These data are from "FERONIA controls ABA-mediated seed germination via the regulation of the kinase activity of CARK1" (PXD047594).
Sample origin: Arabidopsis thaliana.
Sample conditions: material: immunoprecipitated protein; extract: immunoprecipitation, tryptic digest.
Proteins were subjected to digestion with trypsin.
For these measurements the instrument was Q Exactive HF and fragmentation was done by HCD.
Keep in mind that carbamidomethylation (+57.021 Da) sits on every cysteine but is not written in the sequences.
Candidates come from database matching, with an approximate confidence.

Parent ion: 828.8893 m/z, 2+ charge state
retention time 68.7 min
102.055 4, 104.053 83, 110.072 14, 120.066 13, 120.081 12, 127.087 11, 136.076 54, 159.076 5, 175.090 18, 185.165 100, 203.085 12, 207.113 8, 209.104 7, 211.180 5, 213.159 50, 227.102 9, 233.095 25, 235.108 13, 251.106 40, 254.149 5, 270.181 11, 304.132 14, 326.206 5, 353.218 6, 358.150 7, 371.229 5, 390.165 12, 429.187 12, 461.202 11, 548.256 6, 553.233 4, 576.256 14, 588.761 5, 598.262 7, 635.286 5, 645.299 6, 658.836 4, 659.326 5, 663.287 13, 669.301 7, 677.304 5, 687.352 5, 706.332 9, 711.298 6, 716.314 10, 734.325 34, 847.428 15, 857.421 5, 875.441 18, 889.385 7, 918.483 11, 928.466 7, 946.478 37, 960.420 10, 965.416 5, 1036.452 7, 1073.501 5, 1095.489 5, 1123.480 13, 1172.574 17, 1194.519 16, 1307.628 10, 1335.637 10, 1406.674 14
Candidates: {"VLGTFGYHAPEYAMT": 0.99}
Mods: none; Elemental formula: C77H109N17O22S; Precursor error: -0.8 ppm; Backbone bonds with an ion: 9 of 14; Residues the ladder does not order: V1-L2, F5-H8, P10-E11
Fragment assignments:
102.055,y1-H2O
104.053,Imm-M
110.072,Imm-H
120.066,y1
120.081,Imm-F
136.076,Imm-Y
159.076,internal GT
175.090,internal AM-CO
185.165,a2
203.085,internal AM
207.113,internal YA-CO
209.104,internal HA
213.159,b2
227.102,internal PE
233.095,y2-H2O
235.108,internal YA
251.106,y2
270.181,b3
304.132,y3-H2O
353.218,b4-H2O
358.150,internal GYH
371.229,b4
390.165,internal PEY
429.187,internal GYHA
461.202,internal APEY
711.298,y6
875.441,b8
918.483,a9
928.466,b9-H2O
946.478,b9
1172.574,b11
1335.637,b12
1406.674,b13